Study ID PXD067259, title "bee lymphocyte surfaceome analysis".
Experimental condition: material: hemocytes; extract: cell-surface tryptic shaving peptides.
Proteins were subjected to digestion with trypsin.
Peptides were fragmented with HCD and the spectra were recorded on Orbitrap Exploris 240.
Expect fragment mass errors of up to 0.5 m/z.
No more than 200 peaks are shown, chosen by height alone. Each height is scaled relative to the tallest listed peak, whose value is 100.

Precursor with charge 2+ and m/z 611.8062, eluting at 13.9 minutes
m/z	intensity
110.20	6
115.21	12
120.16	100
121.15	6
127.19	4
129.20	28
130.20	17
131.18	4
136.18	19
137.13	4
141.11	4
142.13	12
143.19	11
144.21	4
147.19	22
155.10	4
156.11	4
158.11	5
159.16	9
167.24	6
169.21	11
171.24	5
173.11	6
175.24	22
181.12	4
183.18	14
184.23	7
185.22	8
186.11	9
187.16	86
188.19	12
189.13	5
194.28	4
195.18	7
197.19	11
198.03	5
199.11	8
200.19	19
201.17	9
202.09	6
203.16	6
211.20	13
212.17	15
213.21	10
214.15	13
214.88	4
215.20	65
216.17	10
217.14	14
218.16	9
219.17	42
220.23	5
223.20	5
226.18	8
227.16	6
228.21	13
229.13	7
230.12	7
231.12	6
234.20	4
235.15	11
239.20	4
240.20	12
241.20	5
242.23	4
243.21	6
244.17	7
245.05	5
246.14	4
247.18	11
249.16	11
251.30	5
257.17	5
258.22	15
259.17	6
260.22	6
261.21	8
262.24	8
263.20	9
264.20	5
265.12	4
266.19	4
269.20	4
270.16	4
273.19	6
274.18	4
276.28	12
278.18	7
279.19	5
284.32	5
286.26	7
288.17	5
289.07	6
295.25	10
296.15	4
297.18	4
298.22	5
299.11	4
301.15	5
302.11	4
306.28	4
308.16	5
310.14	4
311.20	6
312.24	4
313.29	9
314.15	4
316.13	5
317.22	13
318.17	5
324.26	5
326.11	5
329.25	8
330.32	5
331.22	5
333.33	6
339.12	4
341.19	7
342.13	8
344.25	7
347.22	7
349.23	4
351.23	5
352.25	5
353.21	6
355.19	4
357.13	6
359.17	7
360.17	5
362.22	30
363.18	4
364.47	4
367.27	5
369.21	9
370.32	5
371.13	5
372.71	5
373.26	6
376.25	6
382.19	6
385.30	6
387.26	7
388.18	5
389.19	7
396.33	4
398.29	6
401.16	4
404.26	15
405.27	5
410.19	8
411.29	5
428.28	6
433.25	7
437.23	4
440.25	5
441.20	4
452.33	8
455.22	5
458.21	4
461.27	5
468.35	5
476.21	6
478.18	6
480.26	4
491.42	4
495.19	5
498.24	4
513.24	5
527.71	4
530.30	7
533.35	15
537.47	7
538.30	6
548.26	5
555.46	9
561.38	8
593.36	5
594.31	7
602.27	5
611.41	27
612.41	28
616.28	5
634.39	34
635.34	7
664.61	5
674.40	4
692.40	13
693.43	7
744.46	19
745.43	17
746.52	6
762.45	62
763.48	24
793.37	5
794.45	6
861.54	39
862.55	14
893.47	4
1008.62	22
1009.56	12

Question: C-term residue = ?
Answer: Arginine (R).

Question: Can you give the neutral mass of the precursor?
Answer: 1221.598 Da; that is (m/z − 1.00728) times 2.

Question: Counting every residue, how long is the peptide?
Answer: Peptide length = 10 residues.

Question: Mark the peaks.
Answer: y1+ (175.24), y2+ (276.28), y3+ (404.26), y4+ (533.35), y5+ (634.39), y6+ (762.45), y7+ (861.54), y8+ (1008.62), b2+ (215.20), b3+ (362.22), b4+ (461.27), y2-H2O+ (258.22), y6-H2O+ (744.46), b2-H2O+ (197.19), b3-H2O+ (344.25), a2+ (187.16), imm. F (120.16), b3+ 13C (363.18), y3+ 13C (405.27), y5+ 13C (635.34), y6+ 13C (763.48), y7+ 13C (862.55), y8+ 13C (1009.56)

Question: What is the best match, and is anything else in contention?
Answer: DVFVQTEQTR [0.99]